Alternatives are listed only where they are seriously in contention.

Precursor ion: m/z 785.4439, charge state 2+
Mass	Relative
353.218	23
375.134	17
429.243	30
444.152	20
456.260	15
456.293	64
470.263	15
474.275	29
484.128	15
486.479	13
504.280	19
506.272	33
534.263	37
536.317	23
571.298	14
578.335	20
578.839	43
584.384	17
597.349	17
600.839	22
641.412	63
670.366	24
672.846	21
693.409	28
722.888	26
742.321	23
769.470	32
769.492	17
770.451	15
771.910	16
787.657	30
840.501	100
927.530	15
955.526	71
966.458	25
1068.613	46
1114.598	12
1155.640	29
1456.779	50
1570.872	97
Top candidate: IIGMSIDAQGKPALR (firm, 99%)
Modifications: none; Error: +1.5 ppm; Intensity explained: 43%; Bond coverage: 9 of 14; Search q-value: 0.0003; Organism: Chlamydomonas reinhardtii; Order taken from the database: I2-M4, P12-R15
Assigned peaks: 840.50 -> y8; 955.53 -> y9; 456.29 -> y4; 641.41 -> y6; 1456.78 -> y14; 1068.61 -> y10; 769.47 -> y7; 1155.64 -> y11; 578.34 -> y11(2+); 597.35 -> b6-H2O; 584.38 -> y5; 1114.60 -> b11

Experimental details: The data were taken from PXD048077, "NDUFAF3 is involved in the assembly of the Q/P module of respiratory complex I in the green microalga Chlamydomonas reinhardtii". Sample from Chlamydomonas reinhardtii. Experimental condition: material: purified mitochondria; extract: immunoprecipitation eluate. Proteolysis: trypsin. The measurements were made on Q Exactive.